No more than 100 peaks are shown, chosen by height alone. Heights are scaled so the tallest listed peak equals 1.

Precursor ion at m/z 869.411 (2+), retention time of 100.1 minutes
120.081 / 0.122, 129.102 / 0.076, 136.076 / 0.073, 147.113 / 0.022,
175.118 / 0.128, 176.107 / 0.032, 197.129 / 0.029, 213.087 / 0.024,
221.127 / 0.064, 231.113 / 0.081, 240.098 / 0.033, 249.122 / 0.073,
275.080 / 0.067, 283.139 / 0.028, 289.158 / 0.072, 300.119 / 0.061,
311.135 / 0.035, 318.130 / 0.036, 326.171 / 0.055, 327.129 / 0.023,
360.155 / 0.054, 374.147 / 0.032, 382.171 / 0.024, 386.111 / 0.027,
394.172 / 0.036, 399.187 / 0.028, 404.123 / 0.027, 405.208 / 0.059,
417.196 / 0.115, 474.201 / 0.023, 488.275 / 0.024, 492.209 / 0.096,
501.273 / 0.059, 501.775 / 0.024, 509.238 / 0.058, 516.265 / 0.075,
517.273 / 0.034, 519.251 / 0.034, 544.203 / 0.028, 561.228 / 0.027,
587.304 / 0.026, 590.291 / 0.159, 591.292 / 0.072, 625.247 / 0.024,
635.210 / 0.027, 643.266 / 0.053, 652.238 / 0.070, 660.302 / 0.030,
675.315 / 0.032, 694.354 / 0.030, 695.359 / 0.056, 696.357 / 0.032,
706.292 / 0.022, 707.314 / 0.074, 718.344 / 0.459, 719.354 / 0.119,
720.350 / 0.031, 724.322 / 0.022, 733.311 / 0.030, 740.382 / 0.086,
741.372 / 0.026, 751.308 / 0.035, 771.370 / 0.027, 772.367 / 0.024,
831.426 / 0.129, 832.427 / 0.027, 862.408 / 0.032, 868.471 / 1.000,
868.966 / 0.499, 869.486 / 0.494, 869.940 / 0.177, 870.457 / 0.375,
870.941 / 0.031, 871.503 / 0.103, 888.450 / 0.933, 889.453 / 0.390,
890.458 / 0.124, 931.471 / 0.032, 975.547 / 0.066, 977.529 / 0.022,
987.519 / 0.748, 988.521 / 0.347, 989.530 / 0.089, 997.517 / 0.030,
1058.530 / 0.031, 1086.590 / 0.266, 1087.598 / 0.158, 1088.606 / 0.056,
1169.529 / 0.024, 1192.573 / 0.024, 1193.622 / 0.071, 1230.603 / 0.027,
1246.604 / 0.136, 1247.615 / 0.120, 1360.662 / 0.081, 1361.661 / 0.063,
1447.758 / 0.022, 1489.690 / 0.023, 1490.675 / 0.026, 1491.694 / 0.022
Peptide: FTENC[Carbamidomethyl]VVGIQANTER 0.99
Mods: carbamidomethylation on C5
Explained intensity: 52%
Cleavages seen: 12 of 14
Protein: Fumarate hydratase, mitochondrial (FH, P07954)
Position in protein: 430-444
Residues the ladder does not order: F1-T2, T13-E14
Marked peaks: [(120.081, "imm. F"), (175.118, "y1"), (221.127, "a2"), (231.113, "b2-18"), (249.122, "b2"), (275.080, "internal-NC[Carbamidomethyl]"), (360.155, "b3-18"), (374.147, "internal-NC[Carbamidomethyl]V"), (386.111, "internal-ENC[Carbamidomethyl]-18"), (404.123, "internal-ENC[Carbamidomethyl]"), (405.208, "y3"), (474.201, "b4-18"), (492.209, "b4"), (519.251, "y4"), (590.291, "y5"), (591.292, "y5 13C"), (635.210, "b5-17"), (652.238, "b5"), (718.344, "y6"), (751.308, "b6"), (831.426, "y7"), (832.427, "y7 13C"), (888.450, "y8"), (889.453, "y8 13C"), (890.458, "y8 13C2"), (987.519, "y9"), (988.521, "y9 13C"), (989.530, "y9 13C2"), (1086.590, "y10"), (1087.598, "y10 13C"), (1088.606, "y10 13C2"), (1246.604, "y11"), (1247.615, "y11 13C"), (1360.662, "y12"), (1361.661, "y12 13C"), (1489.690, "y13")]

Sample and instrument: Source organism: Homo sapiens. Recorded for this sample: strain: K562; treatment: none (nuclear proteome); extract: nuclear extract, FASP digest; method: label-free, UPS2 spike-in. Note that fragmentation was by HCD.